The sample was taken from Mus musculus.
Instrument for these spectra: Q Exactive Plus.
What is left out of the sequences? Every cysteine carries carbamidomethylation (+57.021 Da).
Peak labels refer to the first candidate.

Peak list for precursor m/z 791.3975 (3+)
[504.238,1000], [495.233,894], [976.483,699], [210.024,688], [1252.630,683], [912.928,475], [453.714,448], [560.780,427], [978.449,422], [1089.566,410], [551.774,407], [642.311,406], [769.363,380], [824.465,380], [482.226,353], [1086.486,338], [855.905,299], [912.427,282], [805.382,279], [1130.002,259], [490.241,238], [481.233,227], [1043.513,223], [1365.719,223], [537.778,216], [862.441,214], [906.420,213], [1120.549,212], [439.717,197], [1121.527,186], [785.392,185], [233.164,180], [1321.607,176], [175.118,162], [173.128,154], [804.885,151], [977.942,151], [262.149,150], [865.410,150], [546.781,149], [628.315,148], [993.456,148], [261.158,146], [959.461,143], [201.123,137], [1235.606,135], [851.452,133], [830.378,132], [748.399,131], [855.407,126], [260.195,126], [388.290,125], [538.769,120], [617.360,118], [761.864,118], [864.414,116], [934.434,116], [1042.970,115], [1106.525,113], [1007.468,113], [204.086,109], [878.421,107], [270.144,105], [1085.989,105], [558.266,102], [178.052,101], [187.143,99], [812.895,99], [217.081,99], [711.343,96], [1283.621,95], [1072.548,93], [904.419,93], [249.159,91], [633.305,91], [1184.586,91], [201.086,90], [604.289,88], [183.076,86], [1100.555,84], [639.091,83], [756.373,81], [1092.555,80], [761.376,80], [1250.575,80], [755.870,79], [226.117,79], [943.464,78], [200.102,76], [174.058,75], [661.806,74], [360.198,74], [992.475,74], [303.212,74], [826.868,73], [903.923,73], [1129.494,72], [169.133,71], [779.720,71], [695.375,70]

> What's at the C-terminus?
K (lysine).

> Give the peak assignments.
260.195 → y2 +IK
388.290 → y3 +K
617.360 → y5 +ND
748.399 → y6 +M
862.441 → y7 +N
976.483 → y8 +N
1089.566 → y9 +I
1252.630 → y10 +Y
1365.719 → y11 +I
695.375 → y17(3+)
174.058 → b1 +(+42.01)-M
558.266 → b4 +DIR
769.363 → b6 +PN
906.420 → b7 +H
453.714 → b7(2+)
1007.468 → b8 +T
504.238 → b8(2+)
1120.549 → b9 +I
560.780 → b9(2+)
1283.621 → b10 +Y
642.311 → b10(2+)
755.870 → b12(2+) +IN
812.895 → b13(2+) +N
878.421 → b14(2+) +M
959.461 → y8-NH3
1072.548 → y9-NH3
1235.606 → y10-NH3
495.233 → b8-H2O(2+)
551.774 → b9-H2O(2+)
633.305 → b10-H2O(2+)
1092.555 → a9
785.392 → parent-H2O(3+)
756.373 → b12(2+) isotope

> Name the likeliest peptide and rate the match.
(+42.01)-MDIRPNHTIYINNMNDKIK, very strong